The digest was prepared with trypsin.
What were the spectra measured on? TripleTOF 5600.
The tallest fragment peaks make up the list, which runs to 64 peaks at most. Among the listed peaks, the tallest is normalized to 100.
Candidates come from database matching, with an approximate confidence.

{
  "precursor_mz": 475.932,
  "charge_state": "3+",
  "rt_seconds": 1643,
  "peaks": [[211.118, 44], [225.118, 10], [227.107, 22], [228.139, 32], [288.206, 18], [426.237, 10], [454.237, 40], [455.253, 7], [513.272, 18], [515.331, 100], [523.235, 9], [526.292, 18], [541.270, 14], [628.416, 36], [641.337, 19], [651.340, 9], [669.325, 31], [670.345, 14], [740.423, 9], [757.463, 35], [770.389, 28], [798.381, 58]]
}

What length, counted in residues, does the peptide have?
Its length is 12 residues.

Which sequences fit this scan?
ARPESQELNILR
Reliability: 0.99
Other candidates: none

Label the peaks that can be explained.
| m/z | ion |
|---|---|
| 211.118 | b2-NH3 |
| 288.206 | y2 |
| 454.237 | b4 |
| 515.331 | y4 |
| 541.270 | b5 |
| 628.416 | y5 |
| 641.337 | a6 |
| 669.325 | b6 |
| 740.423 | y6-NH3 |
| 757.463 | y6 |
| 798.381 | b7 |